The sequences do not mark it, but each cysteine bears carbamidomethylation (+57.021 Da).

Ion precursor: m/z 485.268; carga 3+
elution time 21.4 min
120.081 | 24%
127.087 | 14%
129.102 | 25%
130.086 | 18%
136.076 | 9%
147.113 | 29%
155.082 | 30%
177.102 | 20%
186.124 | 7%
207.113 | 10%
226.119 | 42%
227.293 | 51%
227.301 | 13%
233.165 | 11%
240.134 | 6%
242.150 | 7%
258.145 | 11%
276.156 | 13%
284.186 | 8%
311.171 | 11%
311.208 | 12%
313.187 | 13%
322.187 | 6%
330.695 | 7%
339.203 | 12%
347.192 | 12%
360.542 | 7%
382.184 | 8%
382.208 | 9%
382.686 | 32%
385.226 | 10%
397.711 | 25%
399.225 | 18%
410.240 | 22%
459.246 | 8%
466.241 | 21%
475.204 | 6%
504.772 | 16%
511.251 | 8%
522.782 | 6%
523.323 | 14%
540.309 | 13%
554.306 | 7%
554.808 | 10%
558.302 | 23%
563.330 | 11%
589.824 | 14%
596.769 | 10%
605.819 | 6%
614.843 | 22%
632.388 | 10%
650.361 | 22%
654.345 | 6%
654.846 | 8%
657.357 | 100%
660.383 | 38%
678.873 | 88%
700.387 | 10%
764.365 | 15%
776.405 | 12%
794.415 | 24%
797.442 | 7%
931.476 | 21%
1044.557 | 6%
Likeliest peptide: PGAIAIHHPNVAEK
Estimated probability: 99%
Modifications: none
Elemental formula: C65H104N20O18
Bond coverage: 12 of 13
Taxon: Achromobacter lyticus
Precursor neutral mass: 1452.782 Da
Order not shown by the fragments: P9-N10
Annotation:
a2: 127.09
y1-H2O: 129.10
y1-NH3: 130.09
y1: 147.11
b2: 155.08
b3: 226.12
internal-GAI: 242.15
y2-H2O: 258.15
y2: 276.16
internal-PNV: 311.17
a4: 311.21
internal-GAIA: 313.19
internal-AIH: 322.19
b7++: 330.70
b4: 339.20
y3: 347.19
internal-PNVA: 382.21
y7++: 397.71
b8++: 399.23
b5: 410.24
internal-AIHH: 459.25
y8++: 466.24
b10++: 504.77
internal-PNVAE: 511.25
y9++: 522.78
b6: 523.32
b11++: 554.31
y10++: 558.30
b12++: 589.82
y11++: 614.84
a7: 632.39
y12++: 650.36
b13++: 654.35
b13++ iso1: 654.85
y6: 657.36
b7: 660.38
y13++: 678.87
y7-H2O: 776.41
y7: 794.42
b8: 797.44
y8: 931.48
y9: 1044.56

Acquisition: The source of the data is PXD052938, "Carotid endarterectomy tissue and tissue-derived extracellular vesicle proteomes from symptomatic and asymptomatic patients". Sample from Homo sapiens. The protease here was trypsin. Fragmentation was carried out by HCD, with Orbitrap Exploris 480 as the instrument.